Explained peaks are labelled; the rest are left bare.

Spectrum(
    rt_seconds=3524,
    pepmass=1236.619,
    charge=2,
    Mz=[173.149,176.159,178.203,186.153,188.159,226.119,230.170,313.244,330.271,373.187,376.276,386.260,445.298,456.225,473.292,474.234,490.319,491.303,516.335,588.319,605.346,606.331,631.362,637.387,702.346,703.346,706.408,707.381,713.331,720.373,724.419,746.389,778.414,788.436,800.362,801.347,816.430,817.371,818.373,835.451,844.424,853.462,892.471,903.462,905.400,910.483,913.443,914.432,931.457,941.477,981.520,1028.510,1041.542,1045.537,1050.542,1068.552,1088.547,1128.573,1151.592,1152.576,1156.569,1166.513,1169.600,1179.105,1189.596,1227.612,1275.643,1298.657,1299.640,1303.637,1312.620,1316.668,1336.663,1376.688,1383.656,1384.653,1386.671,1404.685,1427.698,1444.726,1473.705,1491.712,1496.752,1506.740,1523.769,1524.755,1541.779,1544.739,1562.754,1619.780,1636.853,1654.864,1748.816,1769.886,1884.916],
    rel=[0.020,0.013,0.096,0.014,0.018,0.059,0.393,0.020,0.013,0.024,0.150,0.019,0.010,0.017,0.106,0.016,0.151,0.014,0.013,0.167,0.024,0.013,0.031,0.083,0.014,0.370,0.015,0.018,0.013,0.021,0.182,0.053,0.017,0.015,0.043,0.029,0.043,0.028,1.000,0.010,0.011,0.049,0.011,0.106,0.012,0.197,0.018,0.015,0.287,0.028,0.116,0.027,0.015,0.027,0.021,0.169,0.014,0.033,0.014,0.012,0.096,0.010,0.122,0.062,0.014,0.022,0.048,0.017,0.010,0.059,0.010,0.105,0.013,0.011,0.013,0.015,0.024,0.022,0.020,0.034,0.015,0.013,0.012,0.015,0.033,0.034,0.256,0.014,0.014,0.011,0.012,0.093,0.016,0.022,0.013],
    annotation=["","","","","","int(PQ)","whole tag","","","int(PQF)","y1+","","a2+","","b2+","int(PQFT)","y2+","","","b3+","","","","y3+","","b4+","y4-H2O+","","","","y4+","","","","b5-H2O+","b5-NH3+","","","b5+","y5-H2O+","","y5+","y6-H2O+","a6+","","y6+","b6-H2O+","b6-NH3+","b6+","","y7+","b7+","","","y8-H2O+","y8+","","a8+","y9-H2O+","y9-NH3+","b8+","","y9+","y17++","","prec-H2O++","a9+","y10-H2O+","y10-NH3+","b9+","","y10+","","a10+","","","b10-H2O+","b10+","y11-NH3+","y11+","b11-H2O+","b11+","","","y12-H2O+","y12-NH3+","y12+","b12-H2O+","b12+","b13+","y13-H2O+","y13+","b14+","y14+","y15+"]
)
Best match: DK(tmt)DDDLPQFTSAGESFNK(tmt)
Probability correct: 99%
Not ruled out: none
Modified residues: a TMT 6/10/11-plex tag on K2 and a TMT 6/10/11-plex tag on K18; Molecular formula: C102[13C]8H168N24[15N]2O38; Theoretical neutral mass: 2471.2222 Da; Explained intensity: 87%; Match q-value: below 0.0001; Source protein: Cytosol aminopeptidase (Lap3, Q9CPY7); Observed mass: 2471.223 Da

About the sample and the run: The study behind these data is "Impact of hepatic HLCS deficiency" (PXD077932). Organism: Mus musculus. Conditions of this sample: run type: fraction series; material: liver; genotype: Hlcs floxed; time: 24 h fasted; tmt mix: eGFP-injected control and iCre-injected Hlcs liver knockout; fraction: 17. The proteins underwent trypsin digestion. Instrument: Orbitrap Fusion Lumos (fragmentation by HCD).